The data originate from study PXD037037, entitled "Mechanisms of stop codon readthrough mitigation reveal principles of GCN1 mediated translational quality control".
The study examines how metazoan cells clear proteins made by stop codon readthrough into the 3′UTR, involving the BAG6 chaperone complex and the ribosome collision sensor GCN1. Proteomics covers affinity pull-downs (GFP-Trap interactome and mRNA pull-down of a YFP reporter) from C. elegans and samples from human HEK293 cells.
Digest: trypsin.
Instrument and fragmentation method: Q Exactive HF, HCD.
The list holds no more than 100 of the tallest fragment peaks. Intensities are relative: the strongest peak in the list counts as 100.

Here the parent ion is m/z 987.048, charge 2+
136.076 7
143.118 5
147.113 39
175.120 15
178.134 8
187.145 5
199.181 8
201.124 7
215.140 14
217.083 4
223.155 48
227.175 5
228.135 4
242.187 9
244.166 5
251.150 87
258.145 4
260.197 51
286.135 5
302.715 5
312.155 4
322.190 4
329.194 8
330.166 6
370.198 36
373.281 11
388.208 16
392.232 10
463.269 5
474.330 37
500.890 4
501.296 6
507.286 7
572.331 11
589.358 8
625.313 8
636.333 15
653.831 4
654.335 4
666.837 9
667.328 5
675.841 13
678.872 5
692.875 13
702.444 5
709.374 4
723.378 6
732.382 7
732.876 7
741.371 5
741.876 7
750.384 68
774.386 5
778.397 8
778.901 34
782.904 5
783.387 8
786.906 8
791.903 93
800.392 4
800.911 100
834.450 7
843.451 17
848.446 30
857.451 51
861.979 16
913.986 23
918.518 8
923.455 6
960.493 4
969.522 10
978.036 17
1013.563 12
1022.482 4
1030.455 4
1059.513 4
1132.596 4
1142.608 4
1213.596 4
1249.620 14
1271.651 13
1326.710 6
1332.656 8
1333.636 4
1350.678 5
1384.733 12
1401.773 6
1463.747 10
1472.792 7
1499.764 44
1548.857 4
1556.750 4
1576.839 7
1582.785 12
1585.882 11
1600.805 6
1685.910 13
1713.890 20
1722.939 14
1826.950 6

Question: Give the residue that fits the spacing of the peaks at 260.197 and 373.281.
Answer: The difference is 113.084, which corresponds to leucine or isoleucine (L/I), residue mass 113.084.

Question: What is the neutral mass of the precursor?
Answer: 1972.081 Da, the result of (m/z minus 1.00728) times 2.

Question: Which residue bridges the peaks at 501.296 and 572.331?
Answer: The peaks are 71.035 apart, matching alanine (A) with residue mass 71.037.

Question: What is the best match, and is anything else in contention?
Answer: HLHLAIRGDEELDTLIK, probability 99%

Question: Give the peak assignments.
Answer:
- y1, 147.113
- y2, 260.197
- y3, 373.281
- y4, 474.330
- y5, 589.358
- y6, 702.444
- y12, 1401.773
- y13, 1472.792
- y14, 1585.882
- y15, 1722.939
- y15++, 861.979
- y16++, 918.518
- b2, 251.150
- b3, 388.208
- b4, 501.296
- b5, 572.331
- b9, 1013.563
- b9++, 507.286
- b10, 1142.608
- b11, 1271.651
- b11++, 636.333
- b12, 1384.733
- b12++, 692.875
- b13, 1499.764
- b13++, 750.384
- b14, 1600.805
- b14++, 800.911
- b15, 1713.890
- b15++, 857.451
- b16++, 913.986
- y2-H2O, 242.187
- b3-H2O, 370.198
- b13-H2O++, 741.371
- b13-NH3++, 741.876
- b14-H2O, 1582.785
- b14-H2O++, 791.903
- b15-H2O++, 848.446
- a2, 223.155
- a15, 1685.910
- precursor-H2O++, 978.036
- internal TL-CO, 187.145
- internal LI-CO, 199.181
- internal TL, 215.140
- internal DT, 217.083
- internal LI, 227.175
- internal LDT-H2O, 312.155
- internal HLA, 322.190
- internal LDT, 330.166

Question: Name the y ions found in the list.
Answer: y1, y2, y3, y4, y5, y6, y12, y13, y14, y15 and y16.